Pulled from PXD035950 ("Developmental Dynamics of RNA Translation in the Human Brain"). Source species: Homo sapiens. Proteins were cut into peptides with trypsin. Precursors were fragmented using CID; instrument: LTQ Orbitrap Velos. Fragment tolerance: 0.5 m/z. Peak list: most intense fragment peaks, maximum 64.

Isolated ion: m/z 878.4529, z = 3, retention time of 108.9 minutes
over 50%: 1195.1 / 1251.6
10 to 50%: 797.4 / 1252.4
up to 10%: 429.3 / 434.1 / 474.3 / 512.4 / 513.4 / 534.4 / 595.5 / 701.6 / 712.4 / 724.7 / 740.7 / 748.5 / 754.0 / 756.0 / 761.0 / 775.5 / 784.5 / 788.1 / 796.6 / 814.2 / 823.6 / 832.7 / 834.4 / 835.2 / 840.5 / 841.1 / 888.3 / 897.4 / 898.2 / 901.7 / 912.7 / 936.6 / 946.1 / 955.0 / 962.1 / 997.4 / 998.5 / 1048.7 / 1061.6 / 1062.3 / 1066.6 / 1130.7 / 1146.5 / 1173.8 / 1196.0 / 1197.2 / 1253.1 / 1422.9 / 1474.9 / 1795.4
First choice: KLEDQLQGGQLEEVILQAEHELN, 99%
Mods: none; Chemical formula: C113H185N31O41; Precursor mass error: +0.9 ppm; Share of listed intensity explained: 63%; Protein match: NADH dehydrogenase [ubiquinone] 1 alpha subcomplex subunit 5 (NDUFA5, Q16718); Protein positions: 67-89; Species: Homo sapiens; Precursor neutral mass: 2632.337 Da
Peaks accounted for: y22 2+ = 1253.1, b14 2+ = 784.5, b15 2+ = 841.1, b16 2+ = 897.4, b18 2+ = 997.4, b19 2+ = 1061.6, b20 3+ = 754.0, b21 2+ = 1195.1, b22 2+ = 1251.6, b14-H2O 2+ = 775.5